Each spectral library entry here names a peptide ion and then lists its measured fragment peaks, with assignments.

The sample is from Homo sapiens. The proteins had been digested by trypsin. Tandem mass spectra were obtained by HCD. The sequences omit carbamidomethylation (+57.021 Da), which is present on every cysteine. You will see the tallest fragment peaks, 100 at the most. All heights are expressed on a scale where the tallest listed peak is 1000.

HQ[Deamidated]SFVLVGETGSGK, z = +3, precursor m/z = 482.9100
(635.2983 1000) y7
(600.2764 766) b5
(713.3524 477) b6
(734.3716 270) y8
(501.2073 255) b4
(449.2348 166) y5
(267.1078 163) b2
(714.3655 156)
(147.1124 139) y1
(535.2654 137)
(572.2803 135) a5
(440.2178 134)
(348.1885 127) y4
(175.1189 127)
(201.1234 119)
(173.1282 104)
(463.8399 103)
(204.1345 96) y2
(1294.0455 90)
(1262.4066 89)
(409.1900 86)
(185.1268 83)
(186.0876 83)
(651.7454 83)
(456.2619 76)
(159.0914 75)
(281.6335 74)
(211.1067 72)
(439.7234 72)
(308.8964 68)
(172.7750 67)
(229.1174 64)
(185.1644 64)
(193.0960 61)
(321.3575 56)
(155.1268 54)
(166.7030 49)
(140.4700 49)
(159.0770 48) int TG
(169.0608 48) b3-NH3++
(146.2165 47)
Posterior probability: 0.99

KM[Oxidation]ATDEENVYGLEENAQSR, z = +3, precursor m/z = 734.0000
(136.0756 1000) immonium Y
(129.1023 946)
(1003.4817 768) y9
(833.3745 538) y7
(704.3330 494) y6
(175.1188 390) y1
(1166.5410 372) y10
(186.1233 352) int NV-CO
(935.3738 340) b8
(120.0811 337)
(110.0716 336)
(575.2853 301) y5
(102.0553 270) immonium E
(291.1657 237)
(147.1126 231)
(452.2546 216)
(101.0712 203) immonium Q
(903.4944 198)
(898.5292 189)
(169.1337 187)
(461.2455 179) y4
(692.2903 171) b6
(226.0813 170) int EN-H2O
(115.0867 170)
(143.1176 169) int GL-CO
(214.1189 162) int NV
(155.0815 161) int AT-H2O
(210.0250 148)
(171.1128 141) int GL
(946.4528 134) y8
(821.3398 132) b7
(215.1389 129)
(130.0860 129)
(185.1283 129)
(199.1075 129)
(227.1021 128)
(178.0521 121)
(262.1495 120) y2
(197.1287 116)
(241.0816 80) int EE-H2O
(920.4323 72)
(200.1393 71)
(157.0833 71)
(390.2075 71) y3
(398.0994 68)
(141.1021 68)
(200.1035 68) int AQ
(1149.5304 67) y10-NH3
(871.3745 66) b8-CH4SO
(127.0862 66)
(204.1336 65)
(816.3572 63) y7-NH3
(259.0925 62) int EE
(563.2467 62) b5
(181.0978 61)
(986.4421 61) y9-NH3
(158.0918 61) y1-NH3
(815.3672 60) y7-H2O
(119.0489 60)
(244.0913 59) int EN
(244.1298 58)
(1006.4404 57)
(217.0819 57) int TD
(875.4113 55)
(186.0867 55) int NA
(382.1742 55)
(171.0763 55)
(1032.5258 54)
(558.2628 54) y5-NH3
(706.3244 54)
(183.1138 53)
(221.0913 53) int YG
(971.4487 53)
(1142.5850 53)
(240.1335 52)
(343.1584 52) int ENV
(242.1511 51)
(193.0975 51) int YG-CO
(459.1938 50) b8-H2O++
(686.3218 50) y6-H2O
(687.3113 49) y6-NH3
(116.0707 49)
(256.1666 48)
(157.1334 48)
(632.3188 48)
(939.4257 47)
(732.3474 46)
(112.0873 46) immonium R-NH3
(283.1732 46) b3-CH4SO
(173.0918 46) int AT
(228.1337 45)
(1191.5034 44)
(327.1322 43)
(373.1815 43) y3-NH3
(519.8798 43)
(970.4542 43)
(187.0711 42)
(157.0962 42)
(398.2096 42)
(315.1676 42)
Posterior probability: 0.99